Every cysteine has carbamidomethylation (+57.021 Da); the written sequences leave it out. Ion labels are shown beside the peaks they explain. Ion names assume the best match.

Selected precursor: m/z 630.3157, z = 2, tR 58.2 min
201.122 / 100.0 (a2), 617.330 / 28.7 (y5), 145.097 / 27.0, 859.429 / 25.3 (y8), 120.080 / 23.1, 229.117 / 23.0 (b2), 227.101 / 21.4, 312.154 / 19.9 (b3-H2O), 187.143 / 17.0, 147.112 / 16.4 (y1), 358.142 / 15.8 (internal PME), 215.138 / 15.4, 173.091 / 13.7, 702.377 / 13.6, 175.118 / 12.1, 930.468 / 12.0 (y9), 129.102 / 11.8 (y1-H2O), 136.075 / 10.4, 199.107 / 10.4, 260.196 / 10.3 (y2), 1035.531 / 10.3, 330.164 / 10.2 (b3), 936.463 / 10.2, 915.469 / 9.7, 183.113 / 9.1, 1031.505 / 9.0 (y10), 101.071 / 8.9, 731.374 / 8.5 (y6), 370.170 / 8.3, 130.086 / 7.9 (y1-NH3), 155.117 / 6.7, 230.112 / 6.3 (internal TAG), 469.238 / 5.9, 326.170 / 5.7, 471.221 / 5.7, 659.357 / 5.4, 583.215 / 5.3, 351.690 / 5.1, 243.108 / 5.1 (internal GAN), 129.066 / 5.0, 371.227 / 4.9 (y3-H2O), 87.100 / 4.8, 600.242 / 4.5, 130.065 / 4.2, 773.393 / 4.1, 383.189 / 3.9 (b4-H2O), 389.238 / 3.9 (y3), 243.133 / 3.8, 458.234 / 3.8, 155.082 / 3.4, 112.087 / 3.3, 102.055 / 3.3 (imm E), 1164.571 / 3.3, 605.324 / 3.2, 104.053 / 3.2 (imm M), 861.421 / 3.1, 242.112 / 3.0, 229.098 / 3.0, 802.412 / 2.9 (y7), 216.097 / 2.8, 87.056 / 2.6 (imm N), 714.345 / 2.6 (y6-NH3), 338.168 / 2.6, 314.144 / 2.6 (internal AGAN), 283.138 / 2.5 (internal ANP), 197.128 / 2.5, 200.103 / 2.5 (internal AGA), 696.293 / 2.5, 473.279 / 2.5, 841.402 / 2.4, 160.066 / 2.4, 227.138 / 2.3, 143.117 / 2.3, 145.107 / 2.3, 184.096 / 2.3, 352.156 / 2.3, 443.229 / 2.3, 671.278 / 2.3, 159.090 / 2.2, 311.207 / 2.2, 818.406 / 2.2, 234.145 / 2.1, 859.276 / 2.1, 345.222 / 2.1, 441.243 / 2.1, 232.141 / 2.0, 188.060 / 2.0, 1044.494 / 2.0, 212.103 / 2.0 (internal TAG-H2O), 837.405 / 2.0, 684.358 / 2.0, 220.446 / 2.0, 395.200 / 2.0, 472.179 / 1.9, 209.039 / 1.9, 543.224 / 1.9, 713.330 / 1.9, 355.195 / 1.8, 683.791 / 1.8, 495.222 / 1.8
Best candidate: N[Deamidated]ITAGANPMEIK
P(correct): 99%
Monoisotopic mass: 1258.6227 Da | Error: -4.7 ppm | Share of listed intensity explained: 47% | Cleavages seen: 9 of 11 | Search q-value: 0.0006 | From protein: Chaperonin GroEL (groEL, A0A0K2G9S5) | Protein positions: 105-116 | Species: Nitrospira moscoviensis | Neutral mass: 1258.617 Da

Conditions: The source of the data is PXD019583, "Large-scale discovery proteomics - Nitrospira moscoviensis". Taxon: Nitrospira moscoviensis. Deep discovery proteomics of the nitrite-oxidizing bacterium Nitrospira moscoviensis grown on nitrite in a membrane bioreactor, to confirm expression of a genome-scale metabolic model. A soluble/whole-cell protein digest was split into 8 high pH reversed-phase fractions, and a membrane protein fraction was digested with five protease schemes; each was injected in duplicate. Experimental condition: run type: fraction series; strain: M-1; genome: NZ_CP011801.1; material: cells; medium: NOB mineral salts medium with nitrite; setting: membrane bioreactor, steady state; extract: soluble protein fraction, high pH reversed-phase fractionated; fraction: high pH fraction 3. Proteins were subjected to digestion with trypsin. MS/MS acquired on Q Exactive.